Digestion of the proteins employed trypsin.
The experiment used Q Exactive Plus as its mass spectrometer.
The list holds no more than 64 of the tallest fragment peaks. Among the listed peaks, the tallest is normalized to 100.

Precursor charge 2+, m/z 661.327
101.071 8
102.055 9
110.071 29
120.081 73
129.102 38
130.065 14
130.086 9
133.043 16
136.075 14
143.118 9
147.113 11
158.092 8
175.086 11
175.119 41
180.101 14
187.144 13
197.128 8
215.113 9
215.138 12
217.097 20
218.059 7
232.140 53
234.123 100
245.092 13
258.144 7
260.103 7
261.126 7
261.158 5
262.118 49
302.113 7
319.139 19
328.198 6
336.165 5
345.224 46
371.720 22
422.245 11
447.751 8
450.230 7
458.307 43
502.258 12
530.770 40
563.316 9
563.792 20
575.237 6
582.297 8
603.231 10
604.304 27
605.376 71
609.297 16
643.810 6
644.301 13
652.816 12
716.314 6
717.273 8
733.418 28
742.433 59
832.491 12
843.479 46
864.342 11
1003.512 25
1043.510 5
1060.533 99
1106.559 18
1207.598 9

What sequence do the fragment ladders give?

The precursor sits at m/z 661.327 with charge 2+, so the neutral mass is 1320.639 Da.

Reading from the C-terminal end, the y series starts at water plus a proton (19.018):
y1 175.119: +156.101 = R
y2 232.140: +57.021 = G
y3 345.224: +113.084 = L/I
y4 458.307: +113.083 = L/I
y5 605.376: +147.069 = F
y6 742.433: +137.057 = H
y7 843.479: +101.046 = T
y8 1003.512: +160.033 = C(+57.02)
y9 1060.533: +57.021 = G
y10 1207.598: +147.065 = F
From the end of the y ladder to the whole peptide (MH+): 114.05 = N

Starting from a proton (1.007), the b series reads from the N-terminus:
b2 262.118: +261.111 = a gap, perhaps F + N
b3 319.139: +57.021 = G
b? 717.273: +398.134 = an unresolved gap
b? 864.342: +147.069 = F

Matched to NFGC(cam)THFIIGR, 1320.640 Da calc. Caveat: nothing in these steps tells L from I.

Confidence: 0.99
Fragment ions:
- y1, 175.119
- y2, 232.140
- y3, 345.224
- y4, 458.307
- y5, 605.376
- y6, 742.433
- y6^2, 371.720
- y7, 843.479
- y7^2, 422.245
- y8, 1003.512
- y8^2, 502.258
- y9, 1060.533
- y9^2, 530.770
- y10, 1207.598
- y10^2, 604.304
- b2, 262.118
- b3, 319.139
- b6, 717.273
- b7, 864.342
- y1-NH3, 158.092
- y2-NH3, 215.113
- y3-NH3, 328.198
- y9-NH3, 1043.510
- b2-NH3, 245.092
- b3-NH3, 302.113
- a2, 234.123
- p-NH3^2, 652.816
- GC(cam) internal, 218.059
- FI internal, 261.158
- H immonium, 110.071
- F immonium, 120.081
- C(cam) immonium, 133.043